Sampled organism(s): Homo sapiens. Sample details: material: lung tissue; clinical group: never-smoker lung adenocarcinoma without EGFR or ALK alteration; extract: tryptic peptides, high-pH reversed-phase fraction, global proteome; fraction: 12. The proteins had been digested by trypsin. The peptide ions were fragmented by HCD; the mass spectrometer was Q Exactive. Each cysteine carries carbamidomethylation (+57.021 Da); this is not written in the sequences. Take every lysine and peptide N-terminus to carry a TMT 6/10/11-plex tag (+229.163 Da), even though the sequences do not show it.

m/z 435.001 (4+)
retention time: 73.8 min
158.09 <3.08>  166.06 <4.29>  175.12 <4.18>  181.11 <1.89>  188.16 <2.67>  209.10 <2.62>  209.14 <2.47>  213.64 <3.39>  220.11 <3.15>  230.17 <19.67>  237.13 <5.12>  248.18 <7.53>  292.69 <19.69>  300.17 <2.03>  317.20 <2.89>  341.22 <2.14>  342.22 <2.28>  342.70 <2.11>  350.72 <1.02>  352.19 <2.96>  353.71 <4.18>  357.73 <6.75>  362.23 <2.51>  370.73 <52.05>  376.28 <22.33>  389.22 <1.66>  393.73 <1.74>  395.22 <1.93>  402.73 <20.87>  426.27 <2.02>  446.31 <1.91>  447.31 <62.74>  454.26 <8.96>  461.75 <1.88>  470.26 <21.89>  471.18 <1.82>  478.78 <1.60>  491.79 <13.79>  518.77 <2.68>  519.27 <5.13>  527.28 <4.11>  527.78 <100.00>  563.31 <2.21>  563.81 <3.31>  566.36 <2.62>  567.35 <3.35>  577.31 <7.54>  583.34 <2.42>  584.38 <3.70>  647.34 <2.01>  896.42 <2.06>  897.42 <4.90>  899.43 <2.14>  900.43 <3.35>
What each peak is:
- b7^2, 527.78
- y2, 447.31
- y1, 376.28
- b6^2, 470.26
- y3^2, 292.69
- tag ion, 230.17
- b2, 454.26
- b8^2, 577.31
- b7-NH3^2, 519.27
- internal-VH, 237.13
- b4-NH3^2, 353.71
- y3, 584.38
- b3, 567.35
- b7^3, 352.19
- b1, 317.20
- b7-H2O^2, 518.77
- internal-HA, 209.10
- y3-H2O, 566.36
- b4^2, 362.23
- internal-VH-CO, 209.14
- y4^2, 342.22
- a2, 426.27
- internal-HA-CO, 181.11
- b6-NH3^2, 461.75
Assignment: SHIRTDDVHAK
Estimated probability: 99%
Modifications: only the fixed ones
Elemental formula: C69[13C]8H127N21[15N]2O22
Theoretical neutral mass: 1735.9735 Da
Explained intensity: 65%
Backbone bonds with an ion: 9 of 10
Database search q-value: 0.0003
Source protein: ATP-dependent RNA helicase DDX1 (DDX1, Q92499)
Location: 462-472
Measured neutral mass: 1735.975 Da
Stretches of unproven order: T5-D6